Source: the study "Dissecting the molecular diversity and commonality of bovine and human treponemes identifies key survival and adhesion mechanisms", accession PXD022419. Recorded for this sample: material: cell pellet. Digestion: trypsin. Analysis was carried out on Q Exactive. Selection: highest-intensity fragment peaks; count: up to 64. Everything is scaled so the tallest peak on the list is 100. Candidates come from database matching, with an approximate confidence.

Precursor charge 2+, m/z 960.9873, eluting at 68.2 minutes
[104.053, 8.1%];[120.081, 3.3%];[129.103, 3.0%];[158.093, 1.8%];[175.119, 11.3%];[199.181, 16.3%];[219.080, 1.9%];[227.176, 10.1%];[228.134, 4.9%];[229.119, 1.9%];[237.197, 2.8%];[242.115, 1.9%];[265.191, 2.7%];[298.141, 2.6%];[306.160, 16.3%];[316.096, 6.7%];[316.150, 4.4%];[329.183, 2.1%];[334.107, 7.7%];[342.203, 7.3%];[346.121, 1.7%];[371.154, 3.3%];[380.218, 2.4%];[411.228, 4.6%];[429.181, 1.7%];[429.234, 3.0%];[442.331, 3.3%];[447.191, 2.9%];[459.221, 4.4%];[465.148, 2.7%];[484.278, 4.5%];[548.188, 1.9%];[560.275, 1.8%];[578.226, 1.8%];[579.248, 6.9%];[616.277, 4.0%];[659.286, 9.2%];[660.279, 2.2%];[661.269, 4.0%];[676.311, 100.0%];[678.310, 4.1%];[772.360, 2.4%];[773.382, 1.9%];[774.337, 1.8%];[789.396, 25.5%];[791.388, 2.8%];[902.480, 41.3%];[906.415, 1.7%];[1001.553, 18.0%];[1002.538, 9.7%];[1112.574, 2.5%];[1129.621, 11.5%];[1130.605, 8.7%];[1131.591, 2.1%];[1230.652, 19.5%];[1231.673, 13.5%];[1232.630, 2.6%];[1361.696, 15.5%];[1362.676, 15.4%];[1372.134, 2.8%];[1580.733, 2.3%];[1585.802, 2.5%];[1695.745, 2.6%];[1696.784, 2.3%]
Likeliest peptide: IIDSMMTQVLLPGSEMR (very strong, 99%)
Modified residues: none | Precursor error: +4.3 ppm | Bonds covered: 11 of 16 | Protein: 1-acyl-sn-glycerol-3-phosphate acyltransferase (FUT82_00990, A0A0B7GYV1) | Position in protein: 43-59 | Observed mass: 1919.960 Da
What each peak is: M immonium 104.053 | y1-NH3 158.093 | y1 175.119 | a2 199.181 | internal SM 219.080 | b2 227.176 | internal QV 228.134 | internal ID 229.119 | internal PGS 242.115 | internal IDS-H2O 298.141 | y2 306.160 | internal DSM-H2O 316.096 | internal IDS 316.150 | internal TQV 329.183 | internal DSM 334.107 | b3 342.203 | b4-H2O 411.228 | b4 429.234 | internal IDSM 447.191 | internal DSMM 465.148 | b5 560.275 | y6-NH3 659.286 | y6 676.311 | y7-NH3 772.360 | y7 789.396 | y8 902.480 | y9 1001.553 | y10-NH3 1112.574 | y11 1230.652 | y12 1361.696